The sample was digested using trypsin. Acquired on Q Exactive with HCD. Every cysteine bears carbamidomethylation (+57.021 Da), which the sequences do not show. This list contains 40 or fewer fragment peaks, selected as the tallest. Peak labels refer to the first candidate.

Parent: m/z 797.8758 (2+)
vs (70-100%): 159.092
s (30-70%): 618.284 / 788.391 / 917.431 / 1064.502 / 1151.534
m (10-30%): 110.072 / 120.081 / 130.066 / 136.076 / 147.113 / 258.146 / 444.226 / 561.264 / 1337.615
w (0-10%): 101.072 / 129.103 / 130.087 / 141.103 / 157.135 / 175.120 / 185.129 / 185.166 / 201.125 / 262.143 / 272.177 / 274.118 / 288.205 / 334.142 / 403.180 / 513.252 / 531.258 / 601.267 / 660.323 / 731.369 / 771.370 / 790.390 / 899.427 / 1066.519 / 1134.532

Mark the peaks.
- 101.072: imm(Q)
- 120.081: imm(F)
- 129.103: y1-H2O
- 130.087: y1-NH3
- 147.113: y1
- 159.092: imm(W)
- 258.146: b3
- 262.143: y2
- 274.118: int. WS
- 334.142: int. FEG
- 444.226: b4
- 513.252: b5-H2O
- 531.258: b5
- 561.264: y5
- 618.284: y6
- 731.369: y7
- 771.370: y8-NH3
- 788.391: y8
- 899.427: y9-H2O
- 917.431: y9
- 1064.502: y10
- 1151.534: y11
- 1337.615: y12

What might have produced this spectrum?
SGIWSFEGIGGNQDK (99%)

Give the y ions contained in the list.
y1, y2, y5, y6, y7, y8, y9, y10, y11 and y12.